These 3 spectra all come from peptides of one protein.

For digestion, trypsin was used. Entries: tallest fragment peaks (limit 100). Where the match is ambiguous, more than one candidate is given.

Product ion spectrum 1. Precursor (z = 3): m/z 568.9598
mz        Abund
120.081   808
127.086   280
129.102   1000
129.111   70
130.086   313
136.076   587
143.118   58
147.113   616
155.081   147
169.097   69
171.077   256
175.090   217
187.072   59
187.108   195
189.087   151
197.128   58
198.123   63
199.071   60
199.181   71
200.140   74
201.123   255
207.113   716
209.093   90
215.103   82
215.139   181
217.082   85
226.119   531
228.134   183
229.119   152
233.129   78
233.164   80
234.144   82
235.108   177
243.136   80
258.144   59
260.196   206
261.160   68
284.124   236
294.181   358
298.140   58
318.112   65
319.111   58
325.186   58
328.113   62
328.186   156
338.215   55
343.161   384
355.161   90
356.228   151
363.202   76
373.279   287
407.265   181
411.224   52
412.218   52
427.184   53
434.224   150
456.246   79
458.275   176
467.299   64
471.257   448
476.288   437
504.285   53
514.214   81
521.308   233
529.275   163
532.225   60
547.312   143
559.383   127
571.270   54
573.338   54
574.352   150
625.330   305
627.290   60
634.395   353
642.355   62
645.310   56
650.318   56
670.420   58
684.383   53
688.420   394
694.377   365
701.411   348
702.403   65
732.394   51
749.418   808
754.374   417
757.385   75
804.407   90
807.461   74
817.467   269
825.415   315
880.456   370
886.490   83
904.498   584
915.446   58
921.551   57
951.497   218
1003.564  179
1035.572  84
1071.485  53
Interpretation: NKIDPGEAMDINLFK (confidence 0.99)
Annotated peaks:
ion	m/z
immonium F	120.081
y1-H2O+	129.102
y1-NH3+	130.086
y1+	147.113
b2-NH3+	226.119
y4++	261.160
int PGE	284.124
y2+	294.181
int AMD	318.112
b3-H2O+	338.215
int DIN	343.161
int PGEA	355.161
b3+	356.228
y3+	407.265
int DINL	456.246
b4+	471.257
y4-NH3+	504.285
y4+	521.308
b6+	625.330
y5+	634.395
y6-NH3+	732.394
y6+	749.418
b7+	754.374
b8+	825.415
y7+	880.456
y8+	951.497
b10+	1071.485
Apparently also in the isolation window: SFKLPQVSEESVLLK (3+), giving b2+ 235.108, y2+ 260.196, b3+ 363.202, y3+ 373.279, b4+ 476.288, y5+ 559.383, b5+ 573.338, y6+ 688.420, y7+ 817.467, y8+ 904.498, y9+ 1003.564

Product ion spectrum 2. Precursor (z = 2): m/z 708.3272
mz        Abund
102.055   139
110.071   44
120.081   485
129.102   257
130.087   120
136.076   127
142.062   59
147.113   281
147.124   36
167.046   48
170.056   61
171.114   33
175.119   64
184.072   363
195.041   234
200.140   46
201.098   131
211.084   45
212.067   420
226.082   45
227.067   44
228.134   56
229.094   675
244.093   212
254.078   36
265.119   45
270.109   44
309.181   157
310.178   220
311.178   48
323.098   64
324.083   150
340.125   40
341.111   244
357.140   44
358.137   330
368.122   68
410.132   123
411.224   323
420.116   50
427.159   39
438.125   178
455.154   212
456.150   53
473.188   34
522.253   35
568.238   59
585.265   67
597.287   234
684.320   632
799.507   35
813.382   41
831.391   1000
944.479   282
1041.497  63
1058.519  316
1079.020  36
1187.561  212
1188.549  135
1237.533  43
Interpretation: NNENLFSGETYK (confidence 0.99)
Annotated peaks:
ion	m/z
immonium E	102.055
immonium F	120.081
y1-H2O+	129.102
y1-NH3+	130.087
immonium Y	136.076
y1+	147.113
int NL-CO	200.140
a2+	201.098
b2-H2O+	211.084
b2-NH3+	212.067
int NE-H2O	226.082
int NL	228.134
b2+	229.094
int NE	244.093
int TY	265.119
y2+	310.178
b3-H2O+	340.125
b3-NH3+	341.111
b3+	358.137
y3+	411.224
b4-NH3+	455.154
y4-H2O+	522.253
b5-NH3+	568.238
b5+	585.265
y5+	597.287
y6+	684.320
y7-H2O+	813.382
y7+	831.391
y8+	944.479
y9-NH3+	1041.497
y9+	1058.519
y10+	1187.561

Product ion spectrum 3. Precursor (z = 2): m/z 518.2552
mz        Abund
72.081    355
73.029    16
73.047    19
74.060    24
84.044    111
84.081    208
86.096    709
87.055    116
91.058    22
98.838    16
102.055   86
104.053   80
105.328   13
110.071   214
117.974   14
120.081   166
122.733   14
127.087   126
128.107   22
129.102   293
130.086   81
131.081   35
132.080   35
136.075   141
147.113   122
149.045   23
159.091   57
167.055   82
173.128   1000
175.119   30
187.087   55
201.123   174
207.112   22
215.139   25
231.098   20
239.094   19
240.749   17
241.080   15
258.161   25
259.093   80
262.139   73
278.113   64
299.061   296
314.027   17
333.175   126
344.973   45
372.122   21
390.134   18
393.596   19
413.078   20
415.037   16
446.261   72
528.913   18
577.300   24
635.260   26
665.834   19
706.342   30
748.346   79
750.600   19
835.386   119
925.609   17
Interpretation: SLEEMLADK (confidence 0.99)
Annotated peaks:
ion	m/z
immonium E-H2O	84.044
immonium K-NH3	84.081
immonium L/I	86.096
immonium E	102.055
immonium M	104.053
y1-H2O+	129.102
y1-NH3+	130.086
y1+	147.113
a2+	173.128
b2+	201.123
int EE-CO	231.098
int EE-H2O	241.080
int EE	259.093
y2+	262.139
y3+	333.175
int EEM-H2O	372.122
int EEM	390.134
y4+	446.261
y5+	577.300
y6+	706.342
y7+	835.386

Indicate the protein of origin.
Glutamine synthetase (glnA, P94845, Helicobacter pylori).

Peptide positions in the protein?
NNENLFSGETYK (287-298), NKIDPGEAMDINLFK (394-408), SLEEMLADK (429-437).

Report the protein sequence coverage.
The peptides cover 36 of the 481 residues, i.e. 7%.